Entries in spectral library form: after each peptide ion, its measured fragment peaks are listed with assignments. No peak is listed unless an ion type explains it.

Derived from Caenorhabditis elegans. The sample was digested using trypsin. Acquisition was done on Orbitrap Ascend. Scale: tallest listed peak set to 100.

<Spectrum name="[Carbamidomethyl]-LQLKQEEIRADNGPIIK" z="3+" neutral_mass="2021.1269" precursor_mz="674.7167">
<mz_array>129.102 130.086 143.118 147.113 260.197 299.172 412.255 548.829 641.400 669.044 669.378 691.375 732.894 733.393 741.895 768.392 776.908 805.947 825.429 853.977 862.490 881.976 918.007 926.514 938.521 939.016 1464.781</mz_array>
<intensity_array>45 16 83 47 23 54 12 41 15 9 16 21 13 24 25 10 47 56 11 11 100 44 23 47 13 18 9</intensity_array>
<ann>"y1-H2O" "y1-NH3" "a1" "y1" "y2" "b2" "b3" "y10²⁺" "y6" "precursor-NH3³⁺" "precursor-NH3³⁺ M+1" "b11²⁺" "y13-H2O²⁺" "y13-NH3²⁺" "y13²⁺" "b13-NH3²⁺" "b13²⁺" "y14²⁺" "b14²⁺" "y15-NH3²⁺" "y15²⁺" "b15²⁺" "y16-NH3²⁺" "y16²⁺" "b16²⁺" "b16²⁺ M+1" "y13-H2O"</ann>
</Spectrum>
Confidence in the match: very likely